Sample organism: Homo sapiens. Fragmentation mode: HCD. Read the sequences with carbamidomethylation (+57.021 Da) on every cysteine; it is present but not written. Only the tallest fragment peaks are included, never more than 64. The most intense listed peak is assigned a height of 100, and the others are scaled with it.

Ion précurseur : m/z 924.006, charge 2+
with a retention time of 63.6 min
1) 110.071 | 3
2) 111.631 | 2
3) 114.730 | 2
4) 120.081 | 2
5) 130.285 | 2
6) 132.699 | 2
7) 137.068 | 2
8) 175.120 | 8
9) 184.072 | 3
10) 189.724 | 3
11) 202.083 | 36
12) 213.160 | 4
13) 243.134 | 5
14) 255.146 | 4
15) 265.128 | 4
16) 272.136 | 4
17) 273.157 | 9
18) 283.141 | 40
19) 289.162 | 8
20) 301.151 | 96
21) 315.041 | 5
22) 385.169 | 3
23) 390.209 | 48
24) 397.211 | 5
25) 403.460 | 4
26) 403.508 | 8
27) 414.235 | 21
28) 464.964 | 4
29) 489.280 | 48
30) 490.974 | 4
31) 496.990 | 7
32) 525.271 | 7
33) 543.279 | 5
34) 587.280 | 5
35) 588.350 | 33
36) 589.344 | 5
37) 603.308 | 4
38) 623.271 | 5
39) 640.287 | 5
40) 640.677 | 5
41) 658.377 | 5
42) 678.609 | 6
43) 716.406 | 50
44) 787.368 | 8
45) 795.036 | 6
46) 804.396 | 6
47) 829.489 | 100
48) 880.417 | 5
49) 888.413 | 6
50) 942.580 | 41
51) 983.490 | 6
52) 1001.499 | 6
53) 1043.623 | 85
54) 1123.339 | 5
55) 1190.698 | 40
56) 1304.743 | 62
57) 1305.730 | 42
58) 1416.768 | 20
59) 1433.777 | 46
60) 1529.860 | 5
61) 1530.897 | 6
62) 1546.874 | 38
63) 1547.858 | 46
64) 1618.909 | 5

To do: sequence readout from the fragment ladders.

Precursor record: m/z 924.006 | charge 2+ | neutral mass 1845.997 Da.

y series | from C-terminus | start H2O + H+ (19.018):
y1 175.120: +156.102 = R
y2 289.162: +114.042 = N
y3 390.209: +101.047 = T
y4 489.280: +99.071 = V
y5 588.350: +99.070 = V
y6 716.406: +128.056 = Q
y7 829.489: +113.083 = L/I
y8 942.580: +113.091 = L/I
y9 1043.623: +101.043 = T
y10 1190.698: +147.075 = F
y11 1304.743: +114.045 = N
y12 1433.777: +129.034 = E
y13 1546.874: +113.097 = L/I
Last y ion to MH+: 300.13 = possibly H + Y, or N + W (order not shown)

b ions: N-terminus first, starting mass one proton (1.007):
b2 202.083: +201.076 = possibly N + S (order not shown)
b3 301.151: +99.068 = V
b4 414.235: +113.084 = L/I
b5 543.279: +129.044 = E
b7 804.396: +261.117 = possibly F + N (order not shown)

Together the steps give <gap 201.076>VLENFTLLQVVTNR, with each open stretch written as its mass. L = Leu or Ile.

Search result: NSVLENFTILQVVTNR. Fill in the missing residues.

NS weighs 201.075, for the gap of 201.076.
Peptide mass: 1845.995 Da (calculated).

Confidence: high
Marked peaks: 829.49 = y7, 301.15 = b3, 1043.62 = y9, 1304.74 = y11, 716.41 = y6, 489.28 = y4, 390.21 = y3, 1433.78 = y12, 942.58 = y8, 1190.70 = y10, 283.14 = b3-H2O, 1546.87 = y13, 202.08 = b2, 588.35 = y5, 414.24 = b4, 1416.77 = y12-NH3, 273.16 = a3, 175.12 = y1, 787.37 = b7-NH3, 289.16 = y2, 525.27 = b5-H2O, 888.41 = b8-NH3, 1001.50 = b9-NH3, 804.40 = b7, 640.29 = b6-NH3, 243.13 = int. LE, 397.21 = b4-NH3, 543.28 = b5, 213.16 = int. VL, 272.14 = y2-NH3, 184.07 = b2-H2O, 120.08 = immonium F